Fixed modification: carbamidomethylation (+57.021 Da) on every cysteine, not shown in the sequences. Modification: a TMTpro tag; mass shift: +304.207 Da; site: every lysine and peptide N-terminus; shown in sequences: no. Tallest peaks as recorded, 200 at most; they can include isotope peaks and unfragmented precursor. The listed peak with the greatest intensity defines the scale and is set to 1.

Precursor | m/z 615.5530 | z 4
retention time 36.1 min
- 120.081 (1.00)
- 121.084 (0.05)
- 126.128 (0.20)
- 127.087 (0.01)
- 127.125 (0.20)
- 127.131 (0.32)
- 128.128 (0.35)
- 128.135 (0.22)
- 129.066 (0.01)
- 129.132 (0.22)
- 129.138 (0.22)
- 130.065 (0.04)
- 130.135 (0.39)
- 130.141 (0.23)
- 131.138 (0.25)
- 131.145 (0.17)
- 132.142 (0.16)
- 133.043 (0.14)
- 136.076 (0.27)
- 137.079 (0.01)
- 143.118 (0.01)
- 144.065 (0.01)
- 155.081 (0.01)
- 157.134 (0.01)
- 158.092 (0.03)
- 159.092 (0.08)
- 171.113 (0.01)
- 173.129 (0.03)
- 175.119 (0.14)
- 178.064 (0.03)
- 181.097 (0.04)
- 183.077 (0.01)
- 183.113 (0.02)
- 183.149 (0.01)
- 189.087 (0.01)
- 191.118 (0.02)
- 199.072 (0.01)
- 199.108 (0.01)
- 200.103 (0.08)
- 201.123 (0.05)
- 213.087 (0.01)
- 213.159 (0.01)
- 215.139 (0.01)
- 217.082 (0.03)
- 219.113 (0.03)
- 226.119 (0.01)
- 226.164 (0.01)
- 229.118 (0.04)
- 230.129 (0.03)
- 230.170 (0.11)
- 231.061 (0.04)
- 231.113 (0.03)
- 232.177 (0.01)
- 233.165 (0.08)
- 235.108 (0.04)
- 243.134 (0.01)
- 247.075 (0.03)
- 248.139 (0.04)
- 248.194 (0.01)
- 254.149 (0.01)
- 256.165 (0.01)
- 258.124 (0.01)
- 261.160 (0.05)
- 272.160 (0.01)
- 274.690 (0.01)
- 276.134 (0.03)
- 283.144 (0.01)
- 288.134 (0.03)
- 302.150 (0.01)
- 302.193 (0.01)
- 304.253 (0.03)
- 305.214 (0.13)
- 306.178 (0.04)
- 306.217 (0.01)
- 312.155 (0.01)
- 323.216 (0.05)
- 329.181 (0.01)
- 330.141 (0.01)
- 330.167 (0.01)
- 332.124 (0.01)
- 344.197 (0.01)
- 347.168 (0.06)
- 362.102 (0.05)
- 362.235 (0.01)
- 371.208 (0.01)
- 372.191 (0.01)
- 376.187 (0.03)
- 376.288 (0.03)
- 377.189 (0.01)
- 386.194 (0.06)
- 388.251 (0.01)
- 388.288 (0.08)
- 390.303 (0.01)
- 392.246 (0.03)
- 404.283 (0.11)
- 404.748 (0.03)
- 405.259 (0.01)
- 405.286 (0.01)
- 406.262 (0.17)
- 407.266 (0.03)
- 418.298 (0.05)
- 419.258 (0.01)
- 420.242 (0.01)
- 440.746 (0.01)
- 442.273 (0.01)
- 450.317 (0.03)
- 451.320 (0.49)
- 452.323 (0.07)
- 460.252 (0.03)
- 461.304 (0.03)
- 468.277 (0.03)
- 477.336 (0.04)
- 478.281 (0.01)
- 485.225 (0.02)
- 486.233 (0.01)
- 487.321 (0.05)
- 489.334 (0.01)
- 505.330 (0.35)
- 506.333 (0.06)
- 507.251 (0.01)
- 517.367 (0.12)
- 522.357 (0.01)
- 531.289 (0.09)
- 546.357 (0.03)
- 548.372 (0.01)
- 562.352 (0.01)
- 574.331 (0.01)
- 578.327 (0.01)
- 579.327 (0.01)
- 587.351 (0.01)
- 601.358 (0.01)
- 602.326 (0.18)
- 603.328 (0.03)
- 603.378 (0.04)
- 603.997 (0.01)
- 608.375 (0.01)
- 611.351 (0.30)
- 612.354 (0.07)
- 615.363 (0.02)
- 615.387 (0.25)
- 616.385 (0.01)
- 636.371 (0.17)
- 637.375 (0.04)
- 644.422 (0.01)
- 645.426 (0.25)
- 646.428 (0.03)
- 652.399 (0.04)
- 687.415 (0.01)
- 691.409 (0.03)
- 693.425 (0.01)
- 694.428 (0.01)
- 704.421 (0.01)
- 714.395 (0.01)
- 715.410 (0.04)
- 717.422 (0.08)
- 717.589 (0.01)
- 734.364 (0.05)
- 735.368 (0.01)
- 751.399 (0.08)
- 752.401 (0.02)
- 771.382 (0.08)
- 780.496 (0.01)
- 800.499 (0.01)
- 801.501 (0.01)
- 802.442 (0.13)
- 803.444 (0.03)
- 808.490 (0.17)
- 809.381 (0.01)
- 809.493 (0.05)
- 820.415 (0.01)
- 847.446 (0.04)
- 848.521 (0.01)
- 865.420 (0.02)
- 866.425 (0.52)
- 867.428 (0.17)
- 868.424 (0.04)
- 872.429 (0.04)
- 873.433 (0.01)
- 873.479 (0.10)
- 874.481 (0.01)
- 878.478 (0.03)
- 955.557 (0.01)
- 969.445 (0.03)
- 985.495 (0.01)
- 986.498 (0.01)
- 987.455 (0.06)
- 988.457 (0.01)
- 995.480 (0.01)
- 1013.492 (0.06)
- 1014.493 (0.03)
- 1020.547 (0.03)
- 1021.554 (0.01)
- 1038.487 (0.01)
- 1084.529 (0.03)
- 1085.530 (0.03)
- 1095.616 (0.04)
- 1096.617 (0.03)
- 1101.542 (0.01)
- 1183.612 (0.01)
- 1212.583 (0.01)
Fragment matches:
120.081: immonium F
121.084: immonium F iso1
126.128: tag reporter
127.125: tag reporter
127.131: tag reporter
128.128: tag reporter
128.135: tag reporter
129.132: tag reporter
129.138: tag reporter
130.135: tag reporter
130.141: tag reporter
131.138: tag reporter
131.145: tag reporter
132.142: tag reporter
133.043: immonium C(cam)
189.087: int(DT-28)
191.118: int(FA-28)
199.072: int(DT-18)
200.103: int(AQ)
201.123: int(LD-28)
217.082: int(DT)
219.113: int(FA)
226.164: y1^2
229.118: int(LD)
231.061: int(DD)
233.165: int(FL-28)
247.075: int(MD)
248.139: int(QF-28)
261.160: int(FL)
276.134: int(QF)
305.214: whole tag
306.178: y2^2
306.217: whole tag iso1
312.155: int(LDT-18)
330.167: int(LDT)
362.102: int(MDD)
376.187: int(FLD)
377.189: int(FLD) iso1
386.194: y3^2
406.262: b1
407.266: b1 iso1
451.320: y1
452.323: y1 iso1
477.336: a2
485.225: y5-18^2
487.321: b2-18
505.330: b2
506.333: b2 iso1
608.375: a3
611.351: y2
612.354: y2 iso1
636.371: b3
637.375: b3 iso1
751.399: b4
752.401: b4 iso1
771.382: y3
866.425: b5
867.428: b5 iso1
868.424: b5 iso2
872.429: y4
873.433: y4 iso1
969.445: y5-18
985.495: a6
986.498: a6 iso1
987.455: y5
988.457: y5 iso1
995.480: b6-18
1013.492: b6
1014.493: b6 iso1
1084.529: b7
1085.530: b7 iso1
1212.583: b8
Potential peptides:
  TVMDDFAQFLDTCCK (99%)
Modifications: only the fixed ones
Formula: C94[13C]14H169N21[15N]4O33S3
Precursor mass error: +0.0 ppm
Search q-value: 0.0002
Protein match: Albumin (Alb, P07724)

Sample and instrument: This sample is of Mus musculus origin. Recorded for this sample: strain: C57BL/6J; material: embryonic heart ventricle; time: embryonic day 15.5; multiplexed genotypes: wild type and homozygous Actn2 p.Met228Thr (6 each). Cleaved with trypsin. The mass spectrometer was Q Exactive HF.